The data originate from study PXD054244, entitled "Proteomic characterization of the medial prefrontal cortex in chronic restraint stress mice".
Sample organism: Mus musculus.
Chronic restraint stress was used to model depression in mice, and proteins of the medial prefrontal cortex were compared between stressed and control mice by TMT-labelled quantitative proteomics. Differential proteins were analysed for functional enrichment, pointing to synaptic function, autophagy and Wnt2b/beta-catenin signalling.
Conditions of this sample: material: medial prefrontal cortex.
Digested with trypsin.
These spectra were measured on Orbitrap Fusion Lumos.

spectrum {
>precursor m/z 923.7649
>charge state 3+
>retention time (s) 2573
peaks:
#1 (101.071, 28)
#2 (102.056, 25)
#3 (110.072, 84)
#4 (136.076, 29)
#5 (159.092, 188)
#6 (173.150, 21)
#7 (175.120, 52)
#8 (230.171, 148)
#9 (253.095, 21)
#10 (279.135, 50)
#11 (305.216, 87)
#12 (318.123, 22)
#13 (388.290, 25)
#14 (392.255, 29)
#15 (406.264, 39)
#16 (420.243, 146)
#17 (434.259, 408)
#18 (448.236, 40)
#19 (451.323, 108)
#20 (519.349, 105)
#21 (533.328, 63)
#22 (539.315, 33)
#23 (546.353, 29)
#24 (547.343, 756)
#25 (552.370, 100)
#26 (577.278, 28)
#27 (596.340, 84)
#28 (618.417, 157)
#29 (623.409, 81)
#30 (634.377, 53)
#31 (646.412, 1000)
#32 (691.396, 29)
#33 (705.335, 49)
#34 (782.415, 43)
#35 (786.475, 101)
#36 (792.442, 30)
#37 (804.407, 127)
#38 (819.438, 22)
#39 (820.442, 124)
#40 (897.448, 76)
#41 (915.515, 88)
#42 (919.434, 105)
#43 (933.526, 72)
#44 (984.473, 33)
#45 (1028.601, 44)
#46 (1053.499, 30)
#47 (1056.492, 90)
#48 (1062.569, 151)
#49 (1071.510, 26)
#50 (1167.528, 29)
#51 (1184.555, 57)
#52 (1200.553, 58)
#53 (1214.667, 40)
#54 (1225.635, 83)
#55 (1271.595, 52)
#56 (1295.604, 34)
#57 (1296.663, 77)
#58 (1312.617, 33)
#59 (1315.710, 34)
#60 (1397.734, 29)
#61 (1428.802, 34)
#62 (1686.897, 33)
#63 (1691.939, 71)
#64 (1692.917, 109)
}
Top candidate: [TMTpro]-SFGWDSSEAWQQHDVQELC[Carbamidomethyl]R 0.99
Molecular formula: C114[13C]7H174N32[15N]2O39S
Monoisotopic mass: 2768.2574 Da
Mass error: +5.6 ppm
Explained intensity: 24%
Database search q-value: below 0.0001
Observed mass: 2768.273 Da
Residues whose order the peaks leave open: S1-F2, L18-C19
Marked peaks:
| m/z | ion |
|---|---|
| 101.071 | imm Q |
| 102.056 | imm E |
| 110.072 | imm H |
| 159.092 | imm W |
| 175.120 | y1+ |
| 305.216 | tag ion |
| 318.123 | y2-NH3+ |
| 448.236 | y3+ |
| 539.315 | b2+ |
| 577.278 | y4+ |
| 596.340 | b3+ |
| 705.335 | y5+ |
| 782.415 | b4+ |
| 804.407 | y6+ |
| 897.448 | b5+ |
| 919.434 | y7+ |
| 984.473 | b6+ |
| 1053.499 | b7-H2O+ |
| 1056.492 | y8+ |
| 1071.510 | b7+ |
| 1167.528 | y9-NH3+ |
| 1184.555 | y9+ |
| 1200.553 | b8+ |
| 1271.595 | b9+ |
| 1312.617 | y10+ |